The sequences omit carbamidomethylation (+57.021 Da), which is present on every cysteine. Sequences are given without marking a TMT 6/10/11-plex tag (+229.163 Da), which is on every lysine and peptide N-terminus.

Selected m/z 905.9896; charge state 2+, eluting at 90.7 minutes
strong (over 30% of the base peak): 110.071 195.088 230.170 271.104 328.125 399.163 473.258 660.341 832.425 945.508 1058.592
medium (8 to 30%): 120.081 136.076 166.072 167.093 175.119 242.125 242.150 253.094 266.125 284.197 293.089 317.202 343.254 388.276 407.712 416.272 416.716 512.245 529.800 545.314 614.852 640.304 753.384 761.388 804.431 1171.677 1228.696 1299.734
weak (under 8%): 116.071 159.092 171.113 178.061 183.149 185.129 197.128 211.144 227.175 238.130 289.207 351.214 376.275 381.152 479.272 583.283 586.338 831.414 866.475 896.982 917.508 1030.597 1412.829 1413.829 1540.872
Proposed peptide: SVEDTAILLGAIAGHD
Match probability: 99%
PTMs: only the fixed ones; Molecular formula: C76[13C]4H132N19[15N]O27; Monoisotopic mass: 1809.9675 Da; Intensity explained: 79%; Bonds covered: 14 of 15; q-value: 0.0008; Precursor neutral mass: 1809.965 Da; Peptide ends: one end was not made by the enzyme; Stretches of unproven order: H15-D16
Peak identities: immonium H 110.07, internal GH-CO 167.09, internal LG 171.11, internal AI 185.13, internal GH 195.09, internal IL 227.18, cleaved tag 230.17, internal LGA 242.15, y2-H2O 253.09, internal AGH 266.13, y2 271.10, internal LLG 284.20, a1 289.21, b1 317.20, y3 328.13, y4-H2O 381.15, a2 388.28, y4 399.16, b2 416.27, y5 512.25, b3 545.31, y6 583.28, y7 640.30, b4 660.34, y8 753.38, b5 761.39, a6 804.43, b6 832.43, y9 866.48, precursor-H2O(2+) 896.98, a7 917.51, b7 945.51, a8 1030.60, b8 1058.59, b9 1171.68, b10 1228.70, b11 1299.73, b12 1412.83, b12 isotope 1413.83, b14 1540.87

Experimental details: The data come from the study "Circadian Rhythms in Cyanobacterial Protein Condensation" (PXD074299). This sample is of Synechococcus elongatus PCC 7942 = FACHB-805 origin. Sample details: strain: PCC 7942; time: dawn; extract: soluble supernatant fraction. The protein sample was treated with trypsin for digestion. Instrument used: Orbitrap Fusion Lumos. Fragmentation used: HCD.